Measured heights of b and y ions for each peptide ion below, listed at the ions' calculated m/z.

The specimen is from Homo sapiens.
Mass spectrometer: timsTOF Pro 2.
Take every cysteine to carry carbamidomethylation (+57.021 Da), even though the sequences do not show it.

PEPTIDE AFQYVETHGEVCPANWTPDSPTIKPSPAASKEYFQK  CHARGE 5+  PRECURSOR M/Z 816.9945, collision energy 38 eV
347.171[414] <b3>
422.240[432] <y3>
510.235[414] <b4>
581.762[486] <b10^2>
584.803[504] <y10^2>
585.303[549] <y4>
609.303[414] <b5>
628.320[594] <y11^2>
631.296[216] <b11^2>
714.346[117] <y5>
738.346[243] <b6>
740.893[252] <y13^2>
842.441[351] <y6>
847.959[423] <y15^2>
896.486[630] <y16^2>
940.002[126] <y17^2>
976.452[90] <b8>
1000.510[90] <y8>
1033.474[108] <b9>
1044.468[207] <b18^2>
1046.042[999] <y19^2>
1071.547[90] <y9>
1096.565[243] <y20^2>
1162.516[225] <b10>
1168.600[108] <y10>
1246.626[378] <y22^2>
1261.585[459] <b11>
1352.684[90] <y12>
1421.615[180] <b12>

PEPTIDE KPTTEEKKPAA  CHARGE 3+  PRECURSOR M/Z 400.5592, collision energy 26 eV
258.145[797] <y3>
322.192[67] <y6^2>
386.240[999] <y4>
428.250[502] <b4>
437.237[276] <y8^2>
471.766[447] <b8^2>
487.761[319] <y9^2>
514.335[288] <y5>
536.288[490] <y10^2>
557.293[147] <b5>
643.377[159] <y6>
686.336[264] <b6>
772.420[343] <y7>
814.430[368] <b7>
873.468[282] <y8>
974.515[74] <y9>

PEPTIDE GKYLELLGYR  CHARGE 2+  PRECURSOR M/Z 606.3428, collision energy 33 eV
349.187[999] <b3>
395.204[147] <y3>
508.288[191] <y4>
591.314[323] <b5>
621.372[970] <y5>
704.398[823] <b6>
750.414[588] <y6>
863.499[691] <y7>
1026.562[852] <y8>

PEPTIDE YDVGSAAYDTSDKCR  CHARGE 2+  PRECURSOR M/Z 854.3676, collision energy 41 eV
279.098[467] <b2>
378.166[161] <b3>
435.187[89] <b4>
463.245[620] <y3>
522.219[314] <b5>
578.271[370] <y4>
593.257[459] <b6>
664.294[81] <b7>
665.304[193] <y5>
766.351[564] <y6>
827.357[89] <b8>
881.378[999] <y7>
942.384[81] <b9>
1044.442[459] <y8>
1115.479[338] <y9>
1186.516[105] <y10>
1245.491[81] <b12>
1273.548[403] <y11>
1330.569[338] <y12>
1429.638[483] <y13>

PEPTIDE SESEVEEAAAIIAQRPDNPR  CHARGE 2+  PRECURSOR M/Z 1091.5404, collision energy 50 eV
386.215[674] <y3>
598.294[999] <y5>
953.491[232] <y8>
1428.685[256] <b14>
1521.813[558] <y14>

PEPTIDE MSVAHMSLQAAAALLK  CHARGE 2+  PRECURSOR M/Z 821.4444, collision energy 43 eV
219.080[568] <b2>
318.148[473] <b3>
373.281[957] <y3>
389.185[231] <b4>
444.318[484] <y4>
515.355[294] <y5>
526.244[725] <b5>
586.392[305] <y6>
657.285[389] <b6>
657.429[505] <y7>
744.317[284] <b7>
785.488[431] <y8>
857.401[421] <b8>
898.572[252] <y9>
985.459[210] <b9>
985.604[389] <y10>
1056.496[231] <b10>
1116.645[999] <y11>
1127.534[494] <b11>
1198.571[231] <b12>
1253.703[694] <y12>
1269.608[389] <b13>
1324.741[126] <y13>
1382.692[294] <b14>
1495.776[116] <b15>

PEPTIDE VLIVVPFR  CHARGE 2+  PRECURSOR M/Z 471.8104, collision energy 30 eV
419.240[243] <y3>
518.309[999] <y4>
617.377[180] <y5>
730.461[153] <y6>
843.545[69] <y7>